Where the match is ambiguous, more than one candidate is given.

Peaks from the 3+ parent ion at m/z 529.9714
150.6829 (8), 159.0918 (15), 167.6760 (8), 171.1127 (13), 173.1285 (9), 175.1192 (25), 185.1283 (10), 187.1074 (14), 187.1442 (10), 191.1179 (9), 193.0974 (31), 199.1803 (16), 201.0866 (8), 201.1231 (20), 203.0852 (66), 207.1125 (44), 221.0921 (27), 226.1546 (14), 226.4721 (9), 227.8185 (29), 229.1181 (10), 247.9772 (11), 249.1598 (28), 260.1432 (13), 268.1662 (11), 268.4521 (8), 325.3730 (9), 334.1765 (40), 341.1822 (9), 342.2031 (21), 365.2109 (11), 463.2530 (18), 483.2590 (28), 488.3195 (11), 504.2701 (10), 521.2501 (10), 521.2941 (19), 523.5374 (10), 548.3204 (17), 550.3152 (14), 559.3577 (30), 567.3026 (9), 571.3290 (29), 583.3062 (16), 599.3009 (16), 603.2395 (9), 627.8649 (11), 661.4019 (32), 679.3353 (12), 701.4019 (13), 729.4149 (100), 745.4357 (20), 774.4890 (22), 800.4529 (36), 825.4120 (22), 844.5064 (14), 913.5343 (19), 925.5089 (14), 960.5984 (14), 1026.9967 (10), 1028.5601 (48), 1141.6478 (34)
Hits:
1. LGYLLDLAPKDLEK	favoured, 70%
2. LGYLLDIAPKDLEK	outside chance, 30%
Measured neutral mass: 1586.892 Da
Ion assignments for the leading candidate: 504.2701 (y4) | 729.4149 (y6) | 365.2109 (y6^2+) | 800.4529 (y7) | 913.5343 (y8) | 1028.5601 (y9) | 1141.6478 (y10) | 571.3290 (y10^2+) | 627.8649 (y11^2+) | 171.1127 (b2) | 334.1765 (b3) | 341.1822 (int(PKD)) | 342.2031 (int(LLD)) | 583.3062 (int(PKDLE))

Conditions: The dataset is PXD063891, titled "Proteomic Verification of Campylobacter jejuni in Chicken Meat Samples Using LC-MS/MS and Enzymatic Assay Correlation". Experimental condition: material: bacterial colonies isolated from retail chicken meat; medium: selective agar, microaerobic, 37 °C; extract: whole-cell lysate, in-gel trypsin digest. The protein sample was treated with trypsin for digestion. Instrument = Orbitrap Exploris 240.